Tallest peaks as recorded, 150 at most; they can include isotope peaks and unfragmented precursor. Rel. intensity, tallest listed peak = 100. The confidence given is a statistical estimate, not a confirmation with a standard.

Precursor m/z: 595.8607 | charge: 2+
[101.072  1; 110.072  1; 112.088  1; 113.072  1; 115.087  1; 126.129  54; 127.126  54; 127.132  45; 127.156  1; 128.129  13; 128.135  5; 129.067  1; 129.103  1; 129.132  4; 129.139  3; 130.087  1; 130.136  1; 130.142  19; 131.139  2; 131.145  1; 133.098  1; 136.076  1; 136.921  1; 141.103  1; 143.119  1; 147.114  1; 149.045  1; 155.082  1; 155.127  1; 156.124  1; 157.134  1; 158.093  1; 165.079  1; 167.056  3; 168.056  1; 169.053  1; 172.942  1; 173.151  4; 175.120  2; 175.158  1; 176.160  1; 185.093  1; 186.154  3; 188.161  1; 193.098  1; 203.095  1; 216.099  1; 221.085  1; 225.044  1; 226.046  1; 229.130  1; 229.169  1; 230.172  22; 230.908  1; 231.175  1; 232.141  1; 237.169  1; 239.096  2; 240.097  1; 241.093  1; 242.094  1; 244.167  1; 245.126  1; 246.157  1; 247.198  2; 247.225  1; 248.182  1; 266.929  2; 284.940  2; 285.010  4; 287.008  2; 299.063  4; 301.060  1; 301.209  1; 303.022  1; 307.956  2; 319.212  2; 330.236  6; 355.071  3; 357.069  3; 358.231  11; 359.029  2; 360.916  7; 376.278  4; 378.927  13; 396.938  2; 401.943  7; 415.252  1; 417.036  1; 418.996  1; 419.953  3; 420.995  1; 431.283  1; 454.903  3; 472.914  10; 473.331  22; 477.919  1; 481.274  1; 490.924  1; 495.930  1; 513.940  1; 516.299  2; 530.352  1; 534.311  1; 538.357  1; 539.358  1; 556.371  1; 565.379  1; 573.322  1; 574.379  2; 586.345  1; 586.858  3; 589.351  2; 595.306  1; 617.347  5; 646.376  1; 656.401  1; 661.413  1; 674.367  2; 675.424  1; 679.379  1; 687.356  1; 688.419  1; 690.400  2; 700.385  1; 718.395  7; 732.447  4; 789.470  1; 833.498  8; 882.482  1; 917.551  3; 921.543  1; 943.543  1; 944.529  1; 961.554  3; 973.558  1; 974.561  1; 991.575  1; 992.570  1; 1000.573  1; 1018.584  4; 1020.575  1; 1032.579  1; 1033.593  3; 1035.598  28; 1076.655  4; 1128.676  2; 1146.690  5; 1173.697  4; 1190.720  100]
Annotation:
| m/z | ion |
|---|---|
| 101.072 | imm(Q) |
| 126.129 | reporter |
| 127.126 | reporter |
| 127.132 | reporter |
| 128.129 | reporter |
| 128.135 | reporter |
| 129.132 | reporter |
| 129.139 | reporter |
| 130.136 | reporter |
| 130.142 | reporter |
| 131.139 | reporter |
| 131.145 | reporter |
| 230.172 | whole tag |
| 231.175 | whole tag M+1 |
| 330.236 | a1 |
| 358.231 | b1 |
| 376.278 | y1 |
| 431.283 | a2 |
| 473.331 | y2 |
| 516.299 | b3 |
| 556.371 | y3-H2O |
| 574.379 | y3 |
| 586.858 | precursor-H2O²⁺ |
| 589.351 | a4 |
| 617.347 | b4 |
| 675.424 | y4 |
| 690.400 | a5 |
| 700.385 | b5-H2O |
| 718.395 | b5 |
| 732.447 | y5 |
| 833.498 | y6 |
| 1190.720 | precursor |
Likeliest peptide: [TMT6plex]-QTGTTPK[TMT6plex] (prob. 0.99)
PTMs: a TMT 6/10/11-plex tag on the N-terminus and a TMT 6/10/11-plex tag on K7
Explained intensity: 69%
Bond coverage: 6 of 6
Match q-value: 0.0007
Protein match: Glutathione peroxidase (H16_A0065, Q0KFK4)
Protein positions: 155-161

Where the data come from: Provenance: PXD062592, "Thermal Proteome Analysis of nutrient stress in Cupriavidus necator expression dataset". Taxonomy: Cupriavidus necator H16. Conditions of this sample: strain: H16; material: cells. Peptides were produced with trypsin as the protease. Acquisition was done on Q Exactive. Note that fragments of known charge are reported as if singly charged.